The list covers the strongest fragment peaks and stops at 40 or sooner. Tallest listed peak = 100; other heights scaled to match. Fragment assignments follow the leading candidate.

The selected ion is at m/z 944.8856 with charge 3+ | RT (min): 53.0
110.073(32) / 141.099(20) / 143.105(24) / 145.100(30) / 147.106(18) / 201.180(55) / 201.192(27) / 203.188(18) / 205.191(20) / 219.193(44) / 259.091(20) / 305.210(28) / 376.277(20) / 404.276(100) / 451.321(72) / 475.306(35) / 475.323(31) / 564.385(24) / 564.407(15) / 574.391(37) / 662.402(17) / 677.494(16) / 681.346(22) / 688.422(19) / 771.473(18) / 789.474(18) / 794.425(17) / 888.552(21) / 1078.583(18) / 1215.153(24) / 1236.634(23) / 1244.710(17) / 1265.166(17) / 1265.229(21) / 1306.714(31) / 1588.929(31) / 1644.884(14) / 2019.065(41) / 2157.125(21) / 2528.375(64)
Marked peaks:
y1	451.321
y2	564.407
y3	677.494
y10	1588.929
y18(2+)	1215.153
b1	404.276
b2	475.323
b3	574.391
b4	688.422
b5	789.474
b6	888.552
b9	1244.710
b12	1644.884
b15	2019.065
b16(2+)	1078.583
b5-18	771.473
immonium H	110.073
Suggested sequence: (+304.21)-VAVNTVIQDERDFLNHIIK(+304.21) (prob. 0.99)
Modifications: an iTRAQ 8-plex tag on the N-terminus and an iTRAQ 8-plex tag on K19 | Molecular formula: C113[13C]14H210N34[15N]2O36 | Calculated mass: 2831.6119 Da | Explained intensity: 46% | Bond coverage: 12 of 18 | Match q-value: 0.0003 | Observed mass: 2831.635 Da

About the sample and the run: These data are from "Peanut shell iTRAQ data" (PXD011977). Material from Arachis hypogaea was analysed. Experimental condition: run type: fraction series; material: shell; extract: high-pH reversed-phase peptide fraction; itraq channels: mixed treatment conditions. The enzyme used for digestion was trypsin. Data acquired on TripleTOF 5600.